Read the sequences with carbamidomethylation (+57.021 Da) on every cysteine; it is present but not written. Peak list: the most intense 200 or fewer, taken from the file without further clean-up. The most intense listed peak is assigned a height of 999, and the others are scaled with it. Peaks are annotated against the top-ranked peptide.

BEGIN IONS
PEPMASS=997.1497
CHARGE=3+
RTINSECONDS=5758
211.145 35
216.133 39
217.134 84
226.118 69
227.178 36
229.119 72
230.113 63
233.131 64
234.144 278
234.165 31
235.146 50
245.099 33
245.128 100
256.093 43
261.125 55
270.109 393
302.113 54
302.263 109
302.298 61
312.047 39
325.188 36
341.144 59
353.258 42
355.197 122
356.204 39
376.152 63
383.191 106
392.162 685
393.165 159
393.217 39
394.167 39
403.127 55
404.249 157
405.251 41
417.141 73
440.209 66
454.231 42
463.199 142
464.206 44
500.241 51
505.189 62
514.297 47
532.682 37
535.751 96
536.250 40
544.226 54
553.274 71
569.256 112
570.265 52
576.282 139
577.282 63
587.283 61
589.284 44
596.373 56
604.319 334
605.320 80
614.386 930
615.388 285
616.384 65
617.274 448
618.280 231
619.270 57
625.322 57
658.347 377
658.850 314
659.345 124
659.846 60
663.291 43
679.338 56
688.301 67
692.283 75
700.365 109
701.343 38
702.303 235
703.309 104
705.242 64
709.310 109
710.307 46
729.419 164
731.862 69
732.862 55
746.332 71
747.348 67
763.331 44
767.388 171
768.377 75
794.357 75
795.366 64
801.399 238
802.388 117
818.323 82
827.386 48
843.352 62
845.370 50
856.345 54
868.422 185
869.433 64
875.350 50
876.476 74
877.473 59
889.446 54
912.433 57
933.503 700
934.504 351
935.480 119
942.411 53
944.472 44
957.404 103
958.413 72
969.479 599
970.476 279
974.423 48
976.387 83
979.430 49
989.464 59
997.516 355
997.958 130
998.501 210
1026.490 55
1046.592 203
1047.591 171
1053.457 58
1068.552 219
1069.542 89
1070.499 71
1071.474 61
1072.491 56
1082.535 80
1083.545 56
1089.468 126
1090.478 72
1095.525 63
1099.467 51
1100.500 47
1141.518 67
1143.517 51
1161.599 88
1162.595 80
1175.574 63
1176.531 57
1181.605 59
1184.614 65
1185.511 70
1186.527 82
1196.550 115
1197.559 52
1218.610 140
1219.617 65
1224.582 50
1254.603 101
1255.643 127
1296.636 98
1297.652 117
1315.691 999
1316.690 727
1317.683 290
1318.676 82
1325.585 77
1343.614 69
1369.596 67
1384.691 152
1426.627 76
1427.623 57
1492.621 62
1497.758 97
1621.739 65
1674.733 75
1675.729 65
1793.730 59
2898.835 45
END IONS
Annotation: y2 +SK = 234.14; y4 +GL = 404.25; y6 +PL = 614.39; y7 +D = 729.42; y8 +F = 876.48; y9 +G = 933.50; y10 +I = 1046.59; y11 +D = 1161.60; y12 +G = 1218.61; y13 +P = 1315.69; y13^2 = 658.35; y14^2 +M(+15.99) = 731.86; y17^2 +DGT = 868.42; b5 = 576.28; b7 +PQ = 801.40; b10 +PEN = 1141.52; b11 +L = 1254.60; b15 = 1674.73; y2-18 = 216.13; y6-18 = 596.37; y13-18 = 1297.65; y16-17^2 = 802.39; PGD internal = 270.11; M(+15.99)PG internal = 302.11; PEN internal = 341.14; PGDI internal = 383.19; PFM(+15.99) internal = 392.16; M(+15.99)PGD internal = 417.14; PENL internal = 454.23; PENLD internal = 569.26; PGDIGF internal = 587.28; PFM(+15.99)PQ internal = 617.27; PQPENL internal = 679.34; y2 iso1 = 235.15; PFM(+15.99) internal iso1 = 393.17; PFM(+15.99) internal iso2 = 394.17; y4 iso1 = 405.25; b5 iso1 = 577.28; y6 iso1 = 615.39; PFM(+15.99)PQ internal iso1 = 618.28; y13^2 iso1 = 658.85; y8 iso1 = 877.47; y9 iso1 = 934.50; y10 iso1 = 1047.59; y11 iso1 = 1162.60; y12 iso1 = 1219.62; y13 iso1 = 1316.69; y13 iso2 = 1317.68; y13 iso3 = 1318.68; b15 iso1 = 1675.73
Possible peptides:
#1 AIPFM(+15.99)PQPENLDGTM(+15.99)PGDIGFDPLGLSK (0.99)
Formula: C133H205N31O43S2 | Error: +0.8 ppm | Bonds covered: 15 of 27 | Protein match: Light harvesting complex protein (LHCP49, D7G3A4) | Protein positions: 42-69 | Stretches of unproven order: A1-M5, P6-Q7, P8-N10, D12-T14, P23-L24, G25-L26, S27-K28

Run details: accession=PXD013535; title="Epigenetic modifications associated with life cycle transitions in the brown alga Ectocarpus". Biological source: Ectocarpus siliculosus. The enzyme used for digestion was trypsin. MS/MS on Q Exactive HF-X, fragmentation by HCD.